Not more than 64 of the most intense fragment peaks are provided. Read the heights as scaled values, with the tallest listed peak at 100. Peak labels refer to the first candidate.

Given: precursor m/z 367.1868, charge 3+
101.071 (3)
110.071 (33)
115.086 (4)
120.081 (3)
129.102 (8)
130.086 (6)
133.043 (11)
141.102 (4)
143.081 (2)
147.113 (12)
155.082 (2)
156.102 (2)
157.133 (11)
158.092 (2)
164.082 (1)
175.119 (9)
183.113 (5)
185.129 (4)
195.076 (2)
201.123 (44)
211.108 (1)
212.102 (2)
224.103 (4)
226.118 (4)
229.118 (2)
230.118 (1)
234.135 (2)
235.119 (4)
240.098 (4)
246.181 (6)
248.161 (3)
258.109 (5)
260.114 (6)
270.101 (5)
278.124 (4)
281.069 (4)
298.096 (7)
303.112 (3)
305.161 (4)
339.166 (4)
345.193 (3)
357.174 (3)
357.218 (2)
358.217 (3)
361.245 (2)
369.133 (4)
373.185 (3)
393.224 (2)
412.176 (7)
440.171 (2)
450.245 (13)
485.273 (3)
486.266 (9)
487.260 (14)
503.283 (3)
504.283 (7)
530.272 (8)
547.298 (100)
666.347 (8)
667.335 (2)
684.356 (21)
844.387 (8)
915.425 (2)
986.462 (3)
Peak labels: imm. H = 110.07 | int. AA-CO = 115.09 | imm. F = 120.08 | imm. C(cam) = 133.04 | int. AA = 143.08 | int. PG = 155.08 | a2 = 157.13 | y1-NH3 = 158.09 | y1 = 175.12 | b2 = 185.13 | int. PGA = 226.12 | int. HP = 235.12 | int. C(cam)H-CO = 270.10 | int. C(cam)H = 298.10 | int. AAC(cam) = 303.11 | y2-NH3 = 305.16 | int. AC(cam)H = 369.13 | int. PGAF = 373.19 | y3 = 393.22 | int. AAC(cam)H = 440.17 | y4 = 450.25 | y5-NH3 = 530.27 | y5 = 547.30 | y6-NH3 = 667.34 | y6 = 684.36 | y7 = 844.39 | y8 = 915.43 | y9 = 986.46
Rank 1: LAAC(cam)HPGAFR
Est. probability: 0.99
Mods: carbamidomethylation on C4 | Matched intensity: 58% | Bond coverage: 8 of 9 | Precursor neutral mass: 1098.539 Da | Stretches of unproven order: A8-F9

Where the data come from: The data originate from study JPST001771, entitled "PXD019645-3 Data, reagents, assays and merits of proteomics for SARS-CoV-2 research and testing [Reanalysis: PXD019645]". The proteins had been digested by trypsin. Which instrument? Orbitrap Fusion Lumos.